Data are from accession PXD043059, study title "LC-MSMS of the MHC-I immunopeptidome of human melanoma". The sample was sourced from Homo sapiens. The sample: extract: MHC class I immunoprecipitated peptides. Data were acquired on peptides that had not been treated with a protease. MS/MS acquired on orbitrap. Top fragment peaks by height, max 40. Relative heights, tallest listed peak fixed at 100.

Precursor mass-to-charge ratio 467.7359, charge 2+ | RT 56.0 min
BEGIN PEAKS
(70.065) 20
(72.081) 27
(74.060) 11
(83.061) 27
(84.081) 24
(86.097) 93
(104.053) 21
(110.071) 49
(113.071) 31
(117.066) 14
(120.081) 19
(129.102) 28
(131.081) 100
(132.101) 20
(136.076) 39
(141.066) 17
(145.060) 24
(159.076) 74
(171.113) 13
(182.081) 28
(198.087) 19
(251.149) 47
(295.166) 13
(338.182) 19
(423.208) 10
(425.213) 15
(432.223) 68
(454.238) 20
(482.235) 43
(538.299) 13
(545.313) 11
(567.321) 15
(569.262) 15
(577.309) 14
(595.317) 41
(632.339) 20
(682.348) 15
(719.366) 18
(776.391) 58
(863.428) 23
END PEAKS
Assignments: 182.081 (y1); 295.166 (y2); 432.223 (y3); 545.313 (y4); 632.339 (y5); 719.366 (y6); 776.391 (y7); 863.428 (y8); 159.076 (b2); 423.208 (y8-H2O++); 141.066 (b2-H2O); 198.087 (b3-H2O); 131.081 (a2); 117.066 (int(SG-CO)); 145.060 (int(SG)); 251.149 (int(IH)); 338.182 (int(SIH)); 425.213 (int(SSIH)); 86.097 (imm(L/I)); 110.071 (imm(H)); 136.076 (imm(Y))
Proposed sequence: ASGSSIHLY
Reliability: 0.99
Modified residues: none
Chemical formula: C41H63N11O14
Precursor mass error: +1.8 ppm
Matched intensity: 65%
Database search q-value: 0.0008
Protein match: Transducin beta-like protein 2 (TBL2, Q9Y4P3)
Taxon: Homo sapiens
Measured neutral mass: 933.457 Da
Order not fixed by the main ion series: none